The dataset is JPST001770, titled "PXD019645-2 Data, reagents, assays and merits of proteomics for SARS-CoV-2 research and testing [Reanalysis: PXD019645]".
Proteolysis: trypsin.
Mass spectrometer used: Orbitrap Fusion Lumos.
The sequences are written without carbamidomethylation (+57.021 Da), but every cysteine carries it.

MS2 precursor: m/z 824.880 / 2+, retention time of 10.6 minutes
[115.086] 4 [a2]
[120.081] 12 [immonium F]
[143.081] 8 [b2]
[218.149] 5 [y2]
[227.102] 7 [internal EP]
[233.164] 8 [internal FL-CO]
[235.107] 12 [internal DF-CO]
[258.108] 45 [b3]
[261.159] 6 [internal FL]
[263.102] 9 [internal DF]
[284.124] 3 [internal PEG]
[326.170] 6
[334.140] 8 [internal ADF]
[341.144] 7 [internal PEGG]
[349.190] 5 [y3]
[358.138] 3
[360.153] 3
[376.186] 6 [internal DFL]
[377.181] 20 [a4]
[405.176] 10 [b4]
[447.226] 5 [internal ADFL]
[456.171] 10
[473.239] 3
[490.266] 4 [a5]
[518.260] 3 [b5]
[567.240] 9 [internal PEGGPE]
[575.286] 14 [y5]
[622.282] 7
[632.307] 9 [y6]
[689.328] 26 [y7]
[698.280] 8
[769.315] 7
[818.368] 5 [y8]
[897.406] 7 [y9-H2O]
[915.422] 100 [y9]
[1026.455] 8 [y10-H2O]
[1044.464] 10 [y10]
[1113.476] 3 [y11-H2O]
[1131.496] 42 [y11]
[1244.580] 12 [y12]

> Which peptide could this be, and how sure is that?
AADFLSEPEGGPEMAK
Probability: 0.99

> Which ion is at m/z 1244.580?
The peak at m/z 1244.580 belongs to y12, i.e. the last 12 residues (LSEPEGGPEMAK), charge 1+.

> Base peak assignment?
m/z: 915.422 | Ion: y9 | Description: the last 9 residues (PEGGPEMAK), charge 1+

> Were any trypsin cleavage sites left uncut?
No, none.

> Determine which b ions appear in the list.
b2, b3, b4 and b5.